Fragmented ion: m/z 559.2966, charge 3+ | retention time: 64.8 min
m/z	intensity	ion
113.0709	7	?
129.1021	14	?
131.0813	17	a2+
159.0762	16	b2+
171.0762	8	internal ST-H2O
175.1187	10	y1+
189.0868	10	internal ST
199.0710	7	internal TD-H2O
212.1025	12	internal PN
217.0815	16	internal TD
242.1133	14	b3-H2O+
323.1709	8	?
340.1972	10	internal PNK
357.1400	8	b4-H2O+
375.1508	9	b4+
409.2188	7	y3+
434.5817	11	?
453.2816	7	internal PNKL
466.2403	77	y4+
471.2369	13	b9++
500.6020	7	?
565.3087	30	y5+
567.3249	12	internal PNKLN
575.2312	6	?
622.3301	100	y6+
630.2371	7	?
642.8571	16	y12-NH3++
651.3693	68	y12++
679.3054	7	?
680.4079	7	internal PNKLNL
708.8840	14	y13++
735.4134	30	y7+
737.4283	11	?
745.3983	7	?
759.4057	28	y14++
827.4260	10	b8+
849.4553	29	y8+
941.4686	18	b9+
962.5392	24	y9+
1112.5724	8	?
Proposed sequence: ASTDPNKLNLGVGAYR
Confidence: near certain, 99%
Runners-up: nothing close
Modified residues: none | Monoisotopic mass: 1674.8689 Da | Matched intensity: 87% | Backbone bonds with an ion: 11 of 15 | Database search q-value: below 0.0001 | From protein: Aspartate aminotransferase (CHLRE_02g097900v5, A8I263) | Location: 50-65 | Organism: Chlamydomonas reinhardtii | Residues the ladder does not order: A1-S2, P5-K7, A14-Y15

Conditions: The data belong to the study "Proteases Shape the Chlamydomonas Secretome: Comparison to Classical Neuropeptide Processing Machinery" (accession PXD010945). Derived from Chlamydomonas reinhardtii. Recorded for this sample: material: soluble secretome of mating gametes; extract: SDS-PAGE gel slice, tryptic digest. Protein cleavage by trypsin. Run on Orbitrap Fusion.